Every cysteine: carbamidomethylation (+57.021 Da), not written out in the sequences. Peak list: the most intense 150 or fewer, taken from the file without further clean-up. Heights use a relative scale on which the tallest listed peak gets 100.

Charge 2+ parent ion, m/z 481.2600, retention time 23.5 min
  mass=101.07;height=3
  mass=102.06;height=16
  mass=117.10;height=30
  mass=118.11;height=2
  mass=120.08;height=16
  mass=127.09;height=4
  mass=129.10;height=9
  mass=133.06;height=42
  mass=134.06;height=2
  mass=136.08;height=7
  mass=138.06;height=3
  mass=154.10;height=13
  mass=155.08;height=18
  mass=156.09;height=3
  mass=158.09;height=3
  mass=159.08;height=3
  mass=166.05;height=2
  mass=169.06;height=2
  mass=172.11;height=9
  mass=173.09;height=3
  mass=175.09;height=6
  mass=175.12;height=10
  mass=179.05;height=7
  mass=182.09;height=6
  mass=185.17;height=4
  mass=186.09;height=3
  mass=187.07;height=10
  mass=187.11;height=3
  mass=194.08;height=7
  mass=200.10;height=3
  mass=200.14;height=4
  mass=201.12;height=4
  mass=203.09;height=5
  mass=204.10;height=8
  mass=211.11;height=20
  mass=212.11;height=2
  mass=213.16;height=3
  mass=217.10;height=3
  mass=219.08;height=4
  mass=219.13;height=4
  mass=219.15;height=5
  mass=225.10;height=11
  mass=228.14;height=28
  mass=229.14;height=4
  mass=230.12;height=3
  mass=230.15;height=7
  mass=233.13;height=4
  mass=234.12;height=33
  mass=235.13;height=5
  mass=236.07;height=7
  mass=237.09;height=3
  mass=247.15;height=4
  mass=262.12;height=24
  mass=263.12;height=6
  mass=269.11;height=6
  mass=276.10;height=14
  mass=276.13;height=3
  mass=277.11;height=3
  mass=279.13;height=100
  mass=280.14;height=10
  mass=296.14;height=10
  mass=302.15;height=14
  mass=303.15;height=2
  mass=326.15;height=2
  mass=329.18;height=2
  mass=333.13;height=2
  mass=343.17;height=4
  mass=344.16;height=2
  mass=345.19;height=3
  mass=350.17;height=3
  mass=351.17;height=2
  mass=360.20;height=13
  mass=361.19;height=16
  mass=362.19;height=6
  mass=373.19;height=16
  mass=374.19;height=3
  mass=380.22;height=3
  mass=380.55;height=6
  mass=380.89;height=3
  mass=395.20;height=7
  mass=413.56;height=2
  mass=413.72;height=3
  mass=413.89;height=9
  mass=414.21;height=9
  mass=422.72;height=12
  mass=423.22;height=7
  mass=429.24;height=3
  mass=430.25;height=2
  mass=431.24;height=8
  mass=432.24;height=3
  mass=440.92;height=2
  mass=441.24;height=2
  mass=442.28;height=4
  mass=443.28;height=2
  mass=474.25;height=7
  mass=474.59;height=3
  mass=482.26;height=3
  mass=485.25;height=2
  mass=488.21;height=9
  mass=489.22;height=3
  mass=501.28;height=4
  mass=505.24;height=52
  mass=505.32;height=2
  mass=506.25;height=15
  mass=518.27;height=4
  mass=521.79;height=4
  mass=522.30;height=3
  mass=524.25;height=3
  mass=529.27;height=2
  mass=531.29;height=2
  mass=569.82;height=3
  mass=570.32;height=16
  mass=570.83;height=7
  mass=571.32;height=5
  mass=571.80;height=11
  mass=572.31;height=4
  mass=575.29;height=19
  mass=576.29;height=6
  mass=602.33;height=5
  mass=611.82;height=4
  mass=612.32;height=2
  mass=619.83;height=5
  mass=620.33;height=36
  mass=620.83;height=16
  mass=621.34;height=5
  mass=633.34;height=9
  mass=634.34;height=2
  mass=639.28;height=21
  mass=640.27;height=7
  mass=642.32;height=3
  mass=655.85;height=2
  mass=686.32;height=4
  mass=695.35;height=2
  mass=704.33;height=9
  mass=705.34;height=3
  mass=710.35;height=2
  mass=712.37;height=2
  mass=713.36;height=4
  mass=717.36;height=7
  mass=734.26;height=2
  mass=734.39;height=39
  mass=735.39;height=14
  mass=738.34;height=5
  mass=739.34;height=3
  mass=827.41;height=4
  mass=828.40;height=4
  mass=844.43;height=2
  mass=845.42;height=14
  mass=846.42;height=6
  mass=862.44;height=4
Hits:
* VQTKPGFAN - 99%
Chemical formula: C43H68N12O13
Precursor mass error: +2.7 ppm
Matched intensity: 31%
Cleavages seen: 6 of 8
Peptide ends: one end was not made by the enzyme
Residues the ladder does not order: V1-Q2, P5-G6
Fragment ions:
y1	133.06
y2	204.10
y3	351.17
y5	505.24
y6	633.34
y7	734.39
b2	228.14
b3	329.18
y2-18	186.09
y2-17	187.07
y5-17	488.21
y7-17	717.36
y8-17	845.42
y8-18^2+	422.72
b2-17	211.11
a2	200.14
GFA internal	276.13
PGF internal	302.15
PGFA internal	373.19
KPGF internal	430.25
Q immonium	101.07
F immonium	120.08
y1 iso1	134.06
b2-17 iso1	212.11
b2 iso1	229.14
PGF internal iso1	303.15
PGFA internal iso1	374.19
y8-18^2+ iso1	423.22
y5-17 iso1	489.22
y5 iso1	506.25
y6 iso1	634.34
y7 iso1	735.39
y8-17 iso1	846.42

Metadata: Taxon: Marchantia polymorpha. Enzyme: trypsin. Peptides were fragmented with HCD and the spectra were recorded on Q Exactive.